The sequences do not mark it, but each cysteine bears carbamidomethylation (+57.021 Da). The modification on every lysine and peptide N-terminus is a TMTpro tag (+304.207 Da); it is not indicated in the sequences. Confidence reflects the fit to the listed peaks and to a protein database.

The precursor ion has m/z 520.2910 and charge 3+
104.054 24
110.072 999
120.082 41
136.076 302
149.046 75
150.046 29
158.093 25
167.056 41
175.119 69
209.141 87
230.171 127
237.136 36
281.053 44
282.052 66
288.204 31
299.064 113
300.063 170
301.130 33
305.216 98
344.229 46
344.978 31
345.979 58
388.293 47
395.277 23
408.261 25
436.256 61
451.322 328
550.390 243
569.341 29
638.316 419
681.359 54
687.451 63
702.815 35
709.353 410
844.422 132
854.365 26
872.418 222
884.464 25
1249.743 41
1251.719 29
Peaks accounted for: 110.072 is immonium H, 638.316 is b3, 709.353 is b4, 451.322 is y1, 136.076 is immonium Y, 550.390 is y2, 872.418 is b5, 844.422 is a5, 305.216 is whole tag, 209.141 is int HV-CO, 687.451 is y3, 436.256 is b1, 681.359 is a4, 344.229 is y3 2+, 237.136 is int HV, 301.130 is int YH, 408.261 is a1, 104.054 is immonium M
Proposed sequence: MSDAYHVK - 99%
Mods: only the fixed ones
Chemical formula: C57[13C]14H113N13[15N]4O19S
Mass error: +2.6 ppm
Bonds covered: 6 of 7
Protein match: PiggyBac transposable element-derived protein 5 (Pgbd5, D3YZI9)
Organism: Mus musculus
Observed mass: 1557.851 Da

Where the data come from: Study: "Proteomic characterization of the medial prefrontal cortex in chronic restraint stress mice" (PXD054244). Sample source (organism): Mus musculus. Conditions of this sample: material: medial prefrontal cortex. Peptides were generated by digestion with trypsin. Instrument = Orbitrap Fusion Lumos.